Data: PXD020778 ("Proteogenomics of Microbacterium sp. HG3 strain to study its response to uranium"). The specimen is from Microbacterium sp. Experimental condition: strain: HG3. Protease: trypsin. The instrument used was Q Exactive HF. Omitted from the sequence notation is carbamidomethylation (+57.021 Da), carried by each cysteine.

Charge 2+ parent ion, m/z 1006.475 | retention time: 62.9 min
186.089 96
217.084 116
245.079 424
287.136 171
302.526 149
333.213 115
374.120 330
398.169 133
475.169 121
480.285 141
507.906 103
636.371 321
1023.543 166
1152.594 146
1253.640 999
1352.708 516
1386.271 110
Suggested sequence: DEETGQVTESSNVGVFSVK
Posterior probability: 0.99
Backbone bonds with an ion: 10 of 18
Residues the ladder does not order: D1-E2, G5-Q6, S10-V13, G14-V15, S17-K19
Assignments: 186.089 [internal GQ]; 217.084 [a2+]; 245.079 [b2+]; 287.136 [internal TGQ]; 333.213 [y3+]; 374.120 [b3+]; 475.169 [b4+]; 480.285 [y4+]; 636.371 [y6+]; 1023.543 [y10+]; 1152.594 [y11+]; 1253.640 [y12+]; 1352.708 [y13+]